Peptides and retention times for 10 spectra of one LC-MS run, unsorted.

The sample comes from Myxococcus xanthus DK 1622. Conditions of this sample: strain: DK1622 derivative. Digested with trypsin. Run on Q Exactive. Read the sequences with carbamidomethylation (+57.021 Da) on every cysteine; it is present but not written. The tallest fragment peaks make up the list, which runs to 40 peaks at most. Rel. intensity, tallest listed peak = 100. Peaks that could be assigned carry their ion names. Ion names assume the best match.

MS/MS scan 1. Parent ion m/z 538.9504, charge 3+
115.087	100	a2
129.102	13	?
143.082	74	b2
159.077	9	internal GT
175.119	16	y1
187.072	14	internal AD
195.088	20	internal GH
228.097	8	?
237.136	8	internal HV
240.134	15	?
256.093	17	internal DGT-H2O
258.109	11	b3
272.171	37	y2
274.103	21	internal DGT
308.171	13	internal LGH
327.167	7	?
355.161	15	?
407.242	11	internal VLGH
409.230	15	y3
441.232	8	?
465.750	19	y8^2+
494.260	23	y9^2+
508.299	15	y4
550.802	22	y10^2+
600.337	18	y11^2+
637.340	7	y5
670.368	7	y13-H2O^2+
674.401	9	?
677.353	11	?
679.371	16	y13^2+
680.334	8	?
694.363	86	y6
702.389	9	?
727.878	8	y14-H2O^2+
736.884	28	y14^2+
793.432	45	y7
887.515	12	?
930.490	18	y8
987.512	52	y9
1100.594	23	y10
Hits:
- AADGTVLGHVGEVHPR - 99%
Recorded at 32.2 min

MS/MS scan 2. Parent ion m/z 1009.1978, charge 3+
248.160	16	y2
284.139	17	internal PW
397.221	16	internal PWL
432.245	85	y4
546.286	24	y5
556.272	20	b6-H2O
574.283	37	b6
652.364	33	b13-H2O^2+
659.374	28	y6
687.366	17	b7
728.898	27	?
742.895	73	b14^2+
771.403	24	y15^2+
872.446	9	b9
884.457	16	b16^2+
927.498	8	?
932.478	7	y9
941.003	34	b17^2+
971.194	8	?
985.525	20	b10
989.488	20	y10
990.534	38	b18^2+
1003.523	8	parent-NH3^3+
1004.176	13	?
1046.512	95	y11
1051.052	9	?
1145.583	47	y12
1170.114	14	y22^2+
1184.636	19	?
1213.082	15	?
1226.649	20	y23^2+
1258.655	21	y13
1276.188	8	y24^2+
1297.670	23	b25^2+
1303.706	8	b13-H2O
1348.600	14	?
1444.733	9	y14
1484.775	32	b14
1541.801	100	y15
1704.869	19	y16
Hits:
- DSSGKVLNAIAKHYPWLVGGSADLNPSTK - 99%
Recorded at 79.8 min

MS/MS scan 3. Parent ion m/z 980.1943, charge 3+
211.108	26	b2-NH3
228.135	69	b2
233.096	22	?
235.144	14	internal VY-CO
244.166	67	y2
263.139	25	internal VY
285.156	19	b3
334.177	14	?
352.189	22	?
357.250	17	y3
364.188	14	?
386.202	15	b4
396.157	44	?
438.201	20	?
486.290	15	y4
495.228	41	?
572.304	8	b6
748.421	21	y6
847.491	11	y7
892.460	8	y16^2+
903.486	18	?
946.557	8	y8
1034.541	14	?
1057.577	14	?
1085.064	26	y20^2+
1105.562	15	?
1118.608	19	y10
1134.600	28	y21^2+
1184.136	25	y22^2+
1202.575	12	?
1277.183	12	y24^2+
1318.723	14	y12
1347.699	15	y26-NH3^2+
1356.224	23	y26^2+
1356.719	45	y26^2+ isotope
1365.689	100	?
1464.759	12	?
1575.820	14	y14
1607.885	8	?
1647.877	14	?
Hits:
- VQGTSVVVGVTQHAQESLGDVVYVELPK - 99%
Recorded at 95.1 min

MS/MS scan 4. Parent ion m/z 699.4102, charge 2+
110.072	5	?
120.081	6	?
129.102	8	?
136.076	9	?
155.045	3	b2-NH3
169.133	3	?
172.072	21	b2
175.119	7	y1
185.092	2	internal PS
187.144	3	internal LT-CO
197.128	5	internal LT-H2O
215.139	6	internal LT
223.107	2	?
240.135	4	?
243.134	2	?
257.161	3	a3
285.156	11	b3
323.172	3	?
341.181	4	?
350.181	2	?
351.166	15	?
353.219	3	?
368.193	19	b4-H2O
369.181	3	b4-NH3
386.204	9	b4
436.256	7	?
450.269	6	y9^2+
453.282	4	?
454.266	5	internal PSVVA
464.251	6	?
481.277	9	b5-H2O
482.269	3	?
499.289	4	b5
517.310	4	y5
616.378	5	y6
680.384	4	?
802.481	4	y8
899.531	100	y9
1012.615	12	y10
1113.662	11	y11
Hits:
- GNLTLPSVVALSAR - 99%
Recorded at 79.1 min

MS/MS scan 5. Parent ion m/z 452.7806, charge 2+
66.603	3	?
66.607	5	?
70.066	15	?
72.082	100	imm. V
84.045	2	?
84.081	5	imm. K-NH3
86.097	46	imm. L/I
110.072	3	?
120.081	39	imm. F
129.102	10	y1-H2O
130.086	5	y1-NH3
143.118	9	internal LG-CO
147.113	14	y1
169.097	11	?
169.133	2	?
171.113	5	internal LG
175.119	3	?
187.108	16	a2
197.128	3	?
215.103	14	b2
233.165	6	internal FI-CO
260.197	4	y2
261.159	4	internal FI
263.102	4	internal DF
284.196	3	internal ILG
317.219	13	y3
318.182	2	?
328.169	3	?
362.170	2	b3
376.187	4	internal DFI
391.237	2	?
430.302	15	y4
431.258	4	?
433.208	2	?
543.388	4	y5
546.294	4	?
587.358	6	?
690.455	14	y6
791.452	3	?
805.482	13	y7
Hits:
- VDFILGIK - 99%
Recorded at 73.3 min

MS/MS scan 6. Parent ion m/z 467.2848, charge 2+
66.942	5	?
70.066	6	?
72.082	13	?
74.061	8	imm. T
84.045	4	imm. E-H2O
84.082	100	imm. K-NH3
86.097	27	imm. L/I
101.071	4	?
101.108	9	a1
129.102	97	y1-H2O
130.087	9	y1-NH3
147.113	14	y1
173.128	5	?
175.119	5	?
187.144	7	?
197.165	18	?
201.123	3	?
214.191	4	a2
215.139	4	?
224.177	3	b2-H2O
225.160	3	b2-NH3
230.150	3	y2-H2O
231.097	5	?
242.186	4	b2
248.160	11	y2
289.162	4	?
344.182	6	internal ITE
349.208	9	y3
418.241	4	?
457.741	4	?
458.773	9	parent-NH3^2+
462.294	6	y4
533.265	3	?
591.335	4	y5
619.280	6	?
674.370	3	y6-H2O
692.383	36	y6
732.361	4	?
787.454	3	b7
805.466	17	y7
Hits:
- KITELTTK - 99%
Recorded at 13.2 min

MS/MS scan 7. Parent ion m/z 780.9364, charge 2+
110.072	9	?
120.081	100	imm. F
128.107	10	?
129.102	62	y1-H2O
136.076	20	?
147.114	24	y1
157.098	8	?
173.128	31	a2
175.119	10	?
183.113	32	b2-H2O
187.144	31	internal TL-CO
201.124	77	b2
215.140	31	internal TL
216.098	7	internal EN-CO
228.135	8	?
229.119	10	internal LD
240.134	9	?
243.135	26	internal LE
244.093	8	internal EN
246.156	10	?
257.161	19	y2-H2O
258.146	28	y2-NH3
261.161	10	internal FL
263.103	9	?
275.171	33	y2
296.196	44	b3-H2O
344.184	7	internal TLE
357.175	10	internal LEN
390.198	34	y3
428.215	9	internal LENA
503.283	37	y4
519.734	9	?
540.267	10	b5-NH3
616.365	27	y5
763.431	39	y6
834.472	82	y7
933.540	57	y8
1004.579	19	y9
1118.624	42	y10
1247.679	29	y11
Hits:
- VTLENAVAFLLDQK - 99%
Recorded at 114.9 min

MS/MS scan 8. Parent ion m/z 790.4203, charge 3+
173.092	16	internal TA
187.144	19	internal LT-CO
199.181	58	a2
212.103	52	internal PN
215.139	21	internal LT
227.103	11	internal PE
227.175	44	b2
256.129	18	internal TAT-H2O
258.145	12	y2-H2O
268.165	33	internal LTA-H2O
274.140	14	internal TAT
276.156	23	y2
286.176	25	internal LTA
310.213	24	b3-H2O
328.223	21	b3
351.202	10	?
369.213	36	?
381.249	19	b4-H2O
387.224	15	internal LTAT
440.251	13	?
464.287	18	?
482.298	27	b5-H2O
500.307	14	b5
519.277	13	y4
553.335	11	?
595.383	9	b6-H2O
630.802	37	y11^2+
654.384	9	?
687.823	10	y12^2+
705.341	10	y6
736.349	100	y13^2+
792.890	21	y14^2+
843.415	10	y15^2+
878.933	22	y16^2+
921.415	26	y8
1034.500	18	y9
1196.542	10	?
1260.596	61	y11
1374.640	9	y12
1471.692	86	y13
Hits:
- LLTATLATLPNPELSEADKDEK - 99%
Recorded at 72.2 min

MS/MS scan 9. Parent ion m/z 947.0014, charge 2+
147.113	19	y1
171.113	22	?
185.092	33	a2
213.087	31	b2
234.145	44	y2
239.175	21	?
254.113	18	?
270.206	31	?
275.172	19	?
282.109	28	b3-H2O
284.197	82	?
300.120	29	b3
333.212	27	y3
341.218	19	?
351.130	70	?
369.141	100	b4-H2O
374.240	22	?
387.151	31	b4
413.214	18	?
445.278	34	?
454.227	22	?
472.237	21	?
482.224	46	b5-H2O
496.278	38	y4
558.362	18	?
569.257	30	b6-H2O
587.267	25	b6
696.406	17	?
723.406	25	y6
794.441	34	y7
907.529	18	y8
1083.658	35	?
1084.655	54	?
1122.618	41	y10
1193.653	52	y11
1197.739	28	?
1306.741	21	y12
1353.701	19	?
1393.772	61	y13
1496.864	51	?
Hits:
- DPSSISLANTLANLYVSK - 99%
Looks chimeric with: IGLIGGGQIGGNLALLAVQK (2+, m/z 946.57): 171.113 = b2; 275.172 = y2; 284.197 = b3; 374.240 = y3; 445.278 = y4; 558.362 = y5; 696.406 = b8; 1083.658 = y11
Recorded at 98.7 min

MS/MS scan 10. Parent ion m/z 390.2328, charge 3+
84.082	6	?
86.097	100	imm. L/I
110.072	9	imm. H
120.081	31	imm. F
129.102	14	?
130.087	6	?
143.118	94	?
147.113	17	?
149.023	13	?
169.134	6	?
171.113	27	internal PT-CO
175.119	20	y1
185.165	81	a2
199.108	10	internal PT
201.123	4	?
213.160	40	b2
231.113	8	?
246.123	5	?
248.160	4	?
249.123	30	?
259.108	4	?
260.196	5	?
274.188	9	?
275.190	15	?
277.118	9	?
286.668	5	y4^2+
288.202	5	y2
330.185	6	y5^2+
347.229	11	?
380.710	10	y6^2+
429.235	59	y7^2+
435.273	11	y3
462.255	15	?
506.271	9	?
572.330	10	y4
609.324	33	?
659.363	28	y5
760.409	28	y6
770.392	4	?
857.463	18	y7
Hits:
- VLVPTSHFIR - 99%
Recorded at 46.9 min